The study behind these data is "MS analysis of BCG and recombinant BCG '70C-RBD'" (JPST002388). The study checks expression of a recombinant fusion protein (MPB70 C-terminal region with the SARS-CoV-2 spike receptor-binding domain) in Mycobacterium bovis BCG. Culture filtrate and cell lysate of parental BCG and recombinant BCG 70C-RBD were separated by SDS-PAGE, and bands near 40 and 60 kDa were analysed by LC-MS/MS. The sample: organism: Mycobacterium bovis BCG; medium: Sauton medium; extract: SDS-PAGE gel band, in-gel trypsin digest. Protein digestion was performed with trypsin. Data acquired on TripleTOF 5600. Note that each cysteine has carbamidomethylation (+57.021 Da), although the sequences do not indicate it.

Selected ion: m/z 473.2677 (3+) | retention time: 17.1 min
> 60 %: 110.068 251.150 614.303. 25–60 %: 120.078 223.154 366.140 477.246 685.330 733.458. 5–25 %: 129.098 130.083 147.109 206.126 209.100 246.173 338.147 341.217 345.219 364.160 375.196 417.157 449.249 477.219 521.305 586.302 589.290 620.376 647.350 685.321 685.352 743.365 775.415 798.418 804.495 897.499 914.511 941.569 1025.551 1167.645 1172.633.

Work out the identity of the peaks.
[(521.305, "y4"), (620.376, "y5 +V"), (733.458, "y6 +I"), (804.495, "y7 +A"), (941.569, "y8 +H"), (1167.645, "y10 +PE"), (251.150, "b2 +HL"), (477.246, "b4 +PE"), (614.303, "b5 +H"), (685.352, "b6 +A"), (798.418, "b7 +I"), (897.499, "b8 +V"), (449.249, "b8++"), (1025.551, "b9 +Q"), (1172.633, "b10 +F"), (223.154, "a2"), (338.147, "internal EHA"), (341.217, "internal IVQ"), (364.160, "internal PEH"), (647.350, "internal PEHAIV"), (120.078, "F immonium")]

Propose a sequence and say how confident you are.
HLPEHAIVQFVK (confident, 99%)